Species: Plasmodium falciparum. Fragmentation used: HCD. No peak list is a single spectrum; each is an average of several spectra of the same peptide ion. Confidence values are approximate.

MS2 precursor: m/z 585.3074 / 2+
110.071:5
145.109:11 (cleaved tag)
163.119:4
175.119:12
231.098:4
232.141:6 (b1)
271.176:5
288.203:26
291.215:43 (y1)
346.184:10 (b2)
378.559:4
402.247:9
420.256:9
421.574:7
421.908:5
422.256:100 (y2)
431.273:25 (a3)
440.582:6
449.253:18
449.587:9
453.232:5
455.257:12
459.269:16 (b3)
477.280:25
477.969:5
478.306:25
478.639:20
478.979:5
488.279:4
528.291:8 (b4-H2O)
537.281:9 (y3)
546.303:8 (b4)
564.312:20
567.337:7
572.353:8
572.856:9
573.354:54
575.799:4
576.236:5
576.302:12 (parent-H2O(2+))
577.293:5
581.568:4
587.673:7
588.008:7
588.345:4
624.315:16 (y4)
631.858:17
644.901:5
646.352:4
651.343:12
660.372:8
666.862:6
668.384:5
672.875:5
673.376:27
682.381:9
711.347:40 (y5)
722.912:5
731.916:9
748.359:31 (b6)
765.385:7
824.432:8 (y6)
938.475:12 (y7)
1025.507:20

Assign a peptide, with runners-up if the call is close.
* (+144.10)-SNISSDMK(+144.10) (prob. 99%)

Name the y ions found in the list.
y1, y2, y3, y4, y5, y6 and y7.

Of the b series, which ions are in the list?
b1, b2, b3, b4 and b6.

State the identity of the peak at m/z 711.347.
The peak at m/z 711.347 comes from y5, that is, the last 5 residues (SSDMK), charge 1+.